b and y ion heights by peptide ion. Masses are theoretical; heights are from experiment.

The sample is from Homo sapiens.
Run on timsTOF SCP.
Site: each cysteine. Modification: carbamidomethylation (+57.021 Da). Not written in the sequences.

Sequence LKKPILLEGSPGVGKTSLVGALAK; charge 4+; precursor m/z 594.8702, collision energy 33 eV
218.150 40 y2
230.150 66 y5^2
242.186 40 b2
331.234 51 y3
370.281 22 b3
402.271 46 y4
403.797 60 b7^2
430.266 52 y9^2
459.293 46 y5
467.334 22 b4
468.318 90 b8^2
494.314 85 y10^2
496.829 74 b9^2
522.824 8 y11^2
558.361 63 y6
572.358 100 y12^2
580.418 50 b5
600.869 91 y13^2
649.396 92 y14^2
671.445 30 y7
692.912 36 y15^2
693.502 35 b6
721.422 61 y16^2
758.477 17 y8
759.474 26 b15^2
785.944 67 y17^2
806.586 53 b7
842.486 49 y18^2
853.514 27 b17^2
859.525 58 y9
955.570 8 y20^2
987.620 25 y10
992.650 30 b9
1044.641 37 y11
1079.682 23 b10
1297.784 43 y14

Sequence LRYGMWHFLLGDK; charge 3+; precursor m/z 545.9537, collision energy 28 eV
270.192 40 b2
319.161 37 y3
415.232 76 y7^2
432.245 32 y4
490.277 26 b4
508.272 100 y8^2
545.329 26 y5
546.266 38 b8^2
602.808 65 b9^2
621.318 11 b5
692.398 47 y6
745.374 51 b12^2
807.397 10 b6
829.457 58 y7

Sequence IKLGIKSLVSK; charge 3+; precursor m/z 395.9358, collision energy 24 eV
234.145 41 y2
331.216 92 y6^2
333.213 62 y3
387.758 100 y7^2
412.292 46 b4
416.269 97 y8^2
446.297 21 y4
472.811 83 y9^2
533.329 61 y5
536.858 70 y10^2
653.471 43 b6
661.424 100 y6
740.503 12 b7
831.530 45 y8
944.614 50 y9

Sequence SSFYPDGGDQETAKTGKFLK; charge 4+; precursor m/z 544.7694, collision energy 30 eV
260.197 32 y2
322.140 95 b3
407.265 100 y3
411.266 46 y7^2
446.784 44 y8^2
485.203 43 b4
497.308 24 y9^2
535.360 24 y4
561.830 57 y10^2
582.256 7 b5
592.382 33 y5
625.859 32 y11^2
683.372 41 y12^2
693.429 37 y6
711.883 30 y13^2
740.394 46 y14^2
742.320 23 b14^2
797.907 21 y15^2
821.524 29 y7
846.434 17 y16^2
892.561 18 y8
993.609 55 y9

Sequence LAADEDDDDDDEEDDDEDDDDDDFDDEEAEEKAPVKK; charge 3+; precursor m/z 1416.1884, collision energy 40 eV
371.193 30 b4
471.329 100 y4
629.338 52 y11^2
670.461 77 y6
686.851 79 y12^2
730.289 11 b7
799.504 24 y7
817.899 61 y14^2
990.439 75 y17^2
1047.953 21 y18^2